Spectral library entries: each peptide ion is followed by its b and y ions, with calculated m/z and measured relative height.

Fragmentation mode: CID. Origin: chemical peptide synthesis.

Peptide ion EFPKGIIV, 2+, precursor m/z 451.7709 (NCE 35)
231.1703 : 0.71 "y2"
277.1183 : 0.21 "b2"
313.7154 : 1.00 "y6²⁺"
374.1711 : 0.07 "b3"
393.2314 : 0.50 "b7²⁺"
401.2758 : 0.14 "y4"
626.4236 : 0.64 "y6"
672.3715 : 0.14 "b6"
785.4556 : 0.50 "b7"

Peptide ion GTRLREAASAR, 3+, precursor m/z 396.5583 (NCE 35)
158.0924 : 0.07 "b3²⁺"
159.0764 : 0.04 "b2"
175.1190 : 0.14 "y1"
202.6162 : 0.01 "y4²⁺"
246.1561 : 0.05 "y2"
292.6850 : 0.37 "b5²⁺"
302.6561 : 0.03 "y6²⁺"
315.1775 : 0.07 "b3"
333.1881 : 0.36 "y3"
357.2063 : 0.25 "b6²⁺"
380.7067 : 0.19 "y7²⁺"
404.2252 : 0.30 "y4"
428.2616 : 0.14 "b4"
437.2487 : 0.66 "y8²⁺"
471.7594 : 0.33 "b9²⁺"
475.2623 : 0.32 "y5"
507.2780 : 1.00 "b10²⁺"
515.2993 : 0.07 "y9²⁺"
604.3049 : 0.18 "y6"

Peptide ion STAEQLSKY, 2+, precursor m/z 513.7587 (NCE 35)
182.0812 : 0.46 "y1"
189.0870 : 0.06 "b2"
310.1761 : 0.18 "y2"
384.2003 : 0.01 "y6²⁺"
389.1667 : 0.07 "b4"
397.2082 : 0.17 "y3"
419.7189 : 0.04 "y7²⁺"
423.2218 : 0.34 "b8²⁺"
470.2427 : 0.02 "y8²⁺"
517.2253 : 0.02 "b5"
630.3093 : 0.21 "b6"
638.3508 : 0.15 "y5"
717.3414 : 0.28 "b7"
767.3934 : 0.09 "y6"
838.4305 : 0.20 "y7"
845.4363 : 1.00 "b8"

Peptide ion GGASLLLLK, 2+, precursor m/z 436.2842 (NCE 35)
147.1128 : 0.25 "y1"
186.0873 : 0.25 "b3"
260.1969 : 0.47 "y2"
273.1194 : 0.22 "b4"
373.2809 : 0.47 "y3"
379.2627 : 0.78 "y7²⁺"
386.2034 : 0.31 "b5"
407.7735 : 0.19 "y8²⁺"
486.3650 : 0.69 "y4"
499.2875 : 0.28 "b6"
599.4490 : 0.61 "y5"
612.3715 : 0.39 "b7"
686.4811 : 1.00 "y6"
725.4556 : 0.50 "b8"
757.5182 : 0.22 "y7"

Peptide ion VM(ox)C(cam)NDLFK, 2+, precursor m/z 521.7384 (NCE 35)
247.1111 : 0.15 "b2"
294.1812 : 0.10 "y2"
398.6866 : 0.01 "y6²⁺"
407.2653 : 0.12 "y3"
472.2042 : 0.49 "y7²⁺"
636.3351 : 0.15 "y5"
749.2957 : 0.04 "b6"
796.3658 : 1.00 "y6"
896.3641 : 0.05 "b7"
943.4012 : 0.06 "y7"

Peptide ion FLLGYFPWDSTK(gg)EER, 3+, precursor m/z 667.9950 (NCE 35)
261.1598 : 0.29 "b2"
304.1616 : 0.02 "y2"
374.2438 : 0.08 "b3"
431.2653 : 0.03 "b4"
432.2145 : 0.03 "y6²⁺"
433.2041 : 0.03 "y3"
489.7280 : 0.01 "y7²⁺"
582.7676 : 0.01 "y8²⁺"
594.3286 : 0.07 "b5"
631.2940 : 0.30 "y9²⁺"
675.3420 : 0.01 "y4"
704.8282 : 0.44 "y10²⁺"
741.3970 : 0.03 "b6"
776.3897 : 0.01 "y5"
786.3599 : 0.16 "y11²⁺"
814.8706 : 0.60 "y12²⁺"
863.4218 : 0.05 "y6"
871.4127 : 1.00 "y13²⁺"
927.9547 : 0.03 "y14²⁺"
978.4487 : 0.02 "y7"
1261.5808 : 0.04 "y9"

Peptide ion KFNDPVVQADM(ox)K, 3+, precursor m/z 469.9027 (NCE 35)
294.1482 : 0.08 "y2"
301.6503 : 0.09 "b5²⁺"
304.6391 : 0.24 "y5²⁺"
351.1845 : 0.23 "b6²⁺"
354.1733 : 0.63 "y6²⁺"
390.2136 : 0.01 "b3"
400.7187 : 0.59 "b7²⁺"
409.1751 : 0.22 "y3"
452.2339 : 0.07 "y8²⁺"
480.2122 : 0.45 "y4"
500.2665 : 0.33 "b9²⁺"
505.2405 : 0.08 "b4"
509.7473 : 0.01 "y9²⁺"
557.7800 : 0.04 "b10²⁺"
602.2933 : 0.25 "b5"
608.2708 : 0.86 "y5"
631.2977 : 0.06 "b11²⁺"
640.3030 : 0.02 "y11²⁺"
701.3617 : 1.00 "b6"
707.3392 : 0.44 "y6"
800.4301 : 0.18 "b7"

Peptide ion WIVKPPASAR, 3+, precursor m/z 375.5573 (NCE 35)
175.1190 : 0.02 "y1"
246.1561 : 0.01 "y2"
251.1426 : 0.02 "y5²⁺"
300.1707 : 0.53 "b2"
333.1881 : 0.12 "y3"
361.2234 : 0.03 "b6²⁺"
363.7165 : 0.26 "y7²⁺"
396.7420 : 0.02 "b7²⁺"
404.2252 : 0.07 "y4"
413.2507 : 1.00 "y8²⁺"
469.7927 : 0.36 "y9²⁺"
475.7766 : 0.02 "b9²⁺"
501.2780 : 0.07 "y5"
598.3307 : 0.29 "y6"

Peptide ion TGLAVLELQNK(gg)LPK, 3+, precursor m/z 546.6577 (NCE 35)
159.0764 : 0.02 "b2"
244.1656 : 0.20 "y2"
272.1605 : 0.18 "b3"
343.1976 : 0.18 "b4"
357.2496 : 0.10 "y3"
421.2481 : 0.03 "y6²⁺"
442.2660 : 0.12 "b5"
477.7902 : 0.18 "y7²⁺"
555.3501 : 0.02 "b6"
598.8535 : 0.35 "y9²⁺"
599.3875 : 0.30 "y4"
641.3617 : 0.04 "b11²⁺"
648.3877 : 0.47 "y10²⁺"
683.9062 : 0.92 "y11²⁺"
684.3926 : 1.00 "b7"
697.9037 : 0.03 "b12²⁺"
713.4304 : 0.18 "y5"
740.4483 : 0.40 "y12²⁺"
746.4301 : 0.02 "b13²⁺"
768.9590 : 0.17 "y13²⁺"
797.4767 : 0.02 "b8"
841.4890 : 0.06 "y6"
925.5353 : 0.02 "b9"
954.5731 : 0.05 "y7"
1083.6157 : 0.01 "y8"

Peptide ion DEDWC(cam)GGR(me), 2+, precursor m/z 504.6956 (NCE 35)
189.1346 : 0.22 "y1"
245.0768 : 0.44 "b2"
246.1561 : 0.11 "y2"
303.1775 : 0.56 "y3"
325.1474 : 0.05 "y5²⁺"
360.1038 : 0.40 "b3"
382.6609 : 0.20 "y6²⁺"
447.1822 : 0.42 "y7²⁺"
463.2082 : 1.00 "y4"
546.1830 : 0.38 "b4"
649.2875 : 0.53 "y5"
706.2137 : 0.26 "b5"
763.2352 : 0.06 "b6"
764.3145 : 0.99 "y6"
820.2567 : 0.07 "b7"

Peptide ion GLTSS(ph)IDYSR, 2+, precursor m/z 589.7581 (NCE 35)
171.1128 : 0.01 "b2"
175.1190 : 0.04 "y1"
262.1510 : 0.11 "y2"
272.1605 : 0.04 "b3"
327.1663 : 0.01 "y5²⁺"
359.1925 : 0.03 "b4"
410.6655 : 0.05 "y6²⁺"
425.2143 : 0.11 "y3"
454.1815 : 0.01 "y7²⁺"
504.7053 : 0.23 "y8²⁺"
526.1909 : 0.10 "b5"
540.2413 : 1.00 "y4"
561.2474 : 0.84 "y9²⁺"
639.2750 : 0.02 "b6"
653.3253 : 0.12 "y5"
754.3019 : 0.06 "b7"
820.3237 : 0.02 "y6"
907.3557 : 0.06 "y7"
917.3652 : 0.07 "b8"
1004.3972 : 0.04 "b9"
1008.4034 : 0.02 "y8"

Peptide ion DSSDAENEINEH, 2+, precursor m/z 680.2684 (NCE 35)
285.1194 : 0.07 "y2"
290.0983 : 0.02 "b3"
399.1623 : 1.00 "y3"
405.1252 : 0.17 "b4"
476.1623 : 0.32 "b5"
478.2094 : 0.07 "y8²⁺"
512.2463 : 0.68 "y4"
535.7229 : 0.05 "y9²⁺"
579.2389 : 0.59 "y10²⁺"
605.2050 : 0.56 "b6"
622.7549 : 0.22 "y11²⁺"
641.2889 : 0.46 "y5"
719.2479 : 0.12 "b7"
755.3318 : 0.98 "y6"
848.2905 : 0.29 "b8"
884.3745 : 0.85 "y7"
955.4116 : 0.49 "y8"
961.3745 : 0.66 "b9"
1070.4385 : 0.27 "y9"
1075.4175 : 0.29 "b10"
1157.4706 : 0.10 "y10"
1204.4601 : 0.66 "b11"

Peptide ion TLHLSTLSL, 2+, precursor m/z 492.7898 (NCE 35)
215.1390 : 0.04 "b2"
219.1339 : 0.83 "y2"
332.2180 : 0.06 "y3"
352.1979 : 0.06 "b3"
383.7265 : 0.05 "b7²⁺"
427.2425 : 0.53 "b8²⁺"
433.2657 : 0.09 "y4"
465.2820 : 0.09 "b4"
520.2977 : 0.05 "y5"
552.3140 : 0.15 "b5"
633.3818 : 0.05 "y6"
653.3617 : 0.12 "b6"
766.4457 : 1.00 "b7"
770.4407 : 0.04 "y7"
853.4778 : 0.72 "b8"

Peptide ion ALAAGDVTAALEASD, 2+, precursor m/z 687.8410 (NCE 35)
221.0768 : 0.15 "y2"
256.1656 : 0.04 "b3"
292.1139 : 0.16 "y3"
327.2027 : 0.05 "b4"
384.2242 : 0.03 "b5"
421.1565 : 0.51 "y4"
499.2511 : 0.11 "b6"
534.2406 : 0.63 "y5"
598.3195 : 0.56 "b7"
605.2777 : 0.62 "y6"
676.3148 : 0.15 "y7"
699.3672 : 0.14 "b8"
770.4043 : 0.56 "b9"
777.3625 : 0.48 "y8"
841.4414 : 0.71 "b10"
876.4309 : 0.15 "y9"
954.5255 : 1.00 "b11"
991.4578 : 0.03 "y10"
1048.4794 : 0.10 "y11"
1083.5681 : 0.51 "b12"
1119.5165 : 0.12 "y12"
1154.6052 : 0.34 "b13"
1190.5536 : 0.03 "y13"
1241.6372 : 0.03 "b14"